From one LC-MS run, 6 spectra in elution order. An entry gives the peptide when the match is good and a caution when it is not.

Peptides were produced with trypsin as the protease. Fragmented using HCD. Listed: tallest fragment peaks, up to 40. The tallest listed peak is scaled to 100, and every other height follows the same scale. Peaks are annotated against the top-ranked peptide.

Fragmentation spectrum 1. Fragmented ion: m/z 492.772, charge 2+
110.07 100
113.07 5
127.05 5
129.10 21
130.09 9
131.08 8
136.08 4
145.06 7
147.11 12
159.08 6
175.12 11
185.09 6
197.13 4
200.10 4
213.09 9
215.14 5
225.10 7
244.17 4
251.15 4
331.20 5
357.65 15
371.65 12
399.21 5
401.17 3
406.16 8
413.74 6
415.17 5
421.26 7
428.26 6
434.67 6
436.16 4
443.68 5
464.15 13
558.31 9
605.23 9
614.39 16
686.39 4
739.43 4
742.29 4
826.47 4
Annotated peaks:
147.11  y1
614.39  y5
826.47  y7
413.74  y7^2
159.08  b2
129.10  y1-18
130.09  y1-17
131.08  a2
First choice: ASPDPEIKK (90%)
Calculated monoisotopic mass: 983.5288 Da
Measured neutral mass: 983.529 Da

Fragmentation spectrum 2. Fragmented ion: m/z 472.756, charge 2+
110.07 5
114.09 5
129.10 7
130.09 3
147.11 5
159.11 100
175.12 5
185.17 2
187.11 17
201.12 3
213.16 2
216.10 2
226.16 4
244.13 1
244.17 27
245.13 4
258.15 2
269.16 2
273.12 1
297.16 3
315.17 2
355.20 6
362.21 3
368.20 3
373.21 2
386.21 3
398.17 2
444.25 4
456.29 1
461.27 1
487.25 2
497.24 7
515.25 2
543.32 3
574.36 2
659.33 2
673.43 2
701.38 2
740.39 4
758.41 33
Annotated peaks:
147.11  y1
244.17  y2
373.21  y3
487.25  y4
701.38  y6
244.13  b2
129.10  y1-18
130.09  y1-17
226.16  y2-18
355.20  y3-18
First choice: KDITNEPK (99%)
Calculated monoisotopic mass: 943.4975 Da
Measured neutral mass: 943.497 Da

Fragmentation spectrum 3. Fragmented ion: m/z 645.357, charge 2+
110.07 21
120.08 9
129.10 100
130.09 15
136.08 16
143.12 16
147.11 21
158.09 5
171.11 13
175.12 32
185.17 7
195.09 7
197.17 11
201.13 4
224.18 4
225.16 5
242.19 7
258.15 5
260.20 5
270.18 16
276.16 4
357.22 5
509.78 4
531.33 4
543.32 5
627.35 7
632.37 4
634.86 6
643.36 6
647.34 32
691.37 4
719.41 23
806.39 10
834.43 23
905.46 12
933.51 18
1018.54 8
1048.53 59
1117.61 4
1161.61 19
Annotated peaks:
175.12  y1
531.33  y5
632.37  y6
719.41  y7
834.43  y8
933.51  y9
1048.53  y10
1161.61  y11
242.19  b2
357.22  b3
158.09  y1-17
224.18  b2-18
225.16  b2-17
258.15  int(TGV)
First choice: KIDVDSTGVVTR (99%)
Calculated monoisotopic mass: 1288.6987 Da
Measured neutral mass: 1288.699 Da

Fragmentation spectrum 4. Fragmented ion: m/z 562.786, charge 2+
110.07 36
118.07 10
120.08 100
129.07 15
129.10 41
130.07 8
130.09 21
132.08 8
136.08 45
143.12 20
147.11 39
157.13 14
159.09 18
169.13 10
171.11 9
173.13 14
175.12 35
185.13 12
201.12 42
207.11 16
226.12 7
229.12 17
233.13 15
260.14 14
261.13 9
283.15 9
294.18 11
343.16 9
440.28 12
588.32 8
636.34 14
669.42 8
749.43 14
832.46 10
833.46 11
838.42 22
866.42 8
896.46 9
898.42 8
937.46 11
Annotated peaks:
147.11  y1
294.18  y2
636.34  y5
749.43  y6
896.46  y7
229.12  b2
129.10  y1-18
130.09  y1-17
832.46  y7-64
201.12  a2
343.16  int(IDN)
120.08  immonium F
First choice: VEM[+15.9949]IDNLFK (50%) / VEM[+15.9949]IDNIFK (50%)
Measured neutral mass: 1123.557 Da

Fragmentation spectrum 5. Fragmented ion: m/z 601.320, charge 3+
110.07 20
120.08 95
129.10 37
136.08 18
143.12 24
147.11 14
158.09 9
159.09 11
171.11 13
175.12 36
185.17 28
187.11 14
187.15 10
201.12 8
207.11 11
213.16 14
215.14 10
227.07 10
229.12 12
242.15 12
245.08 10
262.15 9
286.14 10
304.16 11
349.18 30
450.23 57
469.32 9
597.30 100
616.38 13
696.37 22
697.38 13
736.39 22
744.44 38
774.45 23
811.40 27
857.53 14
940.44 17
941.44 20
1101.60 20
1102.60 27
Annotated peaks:
175.12  y1
304.16  y2
213.16  b2
158.09  y1-17
185.17  a2
110.07  immonium H
120.08  immonium F
136.08  immonium Y
First choice: IVIIPDHYIFTADER (60%) / anything else (40%)
Measured neutral mass: 1800.938 Da

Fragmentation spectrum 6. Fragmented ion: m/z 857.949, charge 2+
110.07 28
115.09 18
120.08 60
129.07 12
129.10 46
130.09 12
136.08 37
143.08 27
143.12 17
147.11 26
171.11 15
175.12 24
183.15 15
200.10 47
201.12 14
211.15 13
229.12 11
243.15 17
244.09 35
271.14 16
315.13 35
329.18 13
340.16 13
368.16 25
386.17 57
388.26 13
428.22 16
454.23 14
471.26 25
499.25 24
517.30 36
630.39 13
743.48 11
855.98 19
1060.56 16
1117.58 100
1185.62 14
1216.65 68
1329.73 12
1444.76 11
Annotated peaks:
147.11  y1
388.26  y3
517.30  y4
630.39  y5
1060.56  y9
1117.58  y10
1216.65  y11
1329.73  y12
1444.76  y13
143.08  b2
200.10  b3
271.14  b4
386.17  b5
499.25  b6
129.10  y1-18
130.09  y1-17
368.16  b5-18
115.09  a2
243.15  a4
471.26  a6
129.07  int(AG)
201.12  int(DI-28)
229.12  int(DI)
244.09  int(GAD)
315.13  int(AGAD)
First choice: AAGADIVGSDDLIEQIK (99%)
Calculated monoisotopic mass: 1713.8785 Da
Measured neutral mass: 1713.883 Da